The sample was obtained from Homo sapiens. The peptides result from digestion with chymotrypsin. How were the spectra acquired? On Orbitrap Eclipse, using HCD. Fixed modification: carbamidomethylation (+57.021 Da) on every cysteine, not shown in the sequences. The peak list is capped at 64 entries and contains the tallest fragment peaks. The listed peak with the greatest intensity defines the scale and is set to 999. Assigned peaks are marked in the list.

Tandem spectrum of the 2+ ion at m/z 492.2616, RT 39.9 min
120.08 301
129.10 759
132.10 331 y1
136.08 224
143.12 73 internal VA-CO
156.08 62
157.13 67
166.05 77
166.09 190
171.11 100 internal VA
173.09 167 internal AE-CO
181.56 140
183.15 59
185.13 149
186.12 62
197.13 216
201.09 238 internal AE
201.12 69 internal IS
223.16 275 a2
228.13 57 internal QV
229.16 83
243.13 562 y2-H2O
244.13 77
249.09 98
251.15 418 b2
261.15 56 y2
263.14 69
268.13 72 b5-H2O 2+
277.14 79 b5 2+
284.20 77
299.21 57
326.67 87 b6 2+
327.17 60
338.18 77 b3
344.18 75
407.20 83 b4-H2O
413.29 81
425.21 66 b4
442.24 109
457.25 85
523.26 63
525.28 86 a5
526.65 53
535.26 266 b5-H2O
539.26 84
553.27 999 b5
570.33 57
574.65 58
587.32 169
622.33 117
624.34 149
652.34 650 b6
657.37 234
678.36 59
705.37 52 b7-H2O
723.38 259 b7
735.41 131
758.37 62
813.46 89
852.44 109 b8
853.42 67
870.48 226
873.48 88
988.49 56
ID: HISSQVAEL 99%
Modified residues: none
Chemical formula: C42H70N12O15
Mass error: +0.3 ppm
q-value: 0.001
Observed mass: 982.509 Da
Stretches of unproven order: H1-I2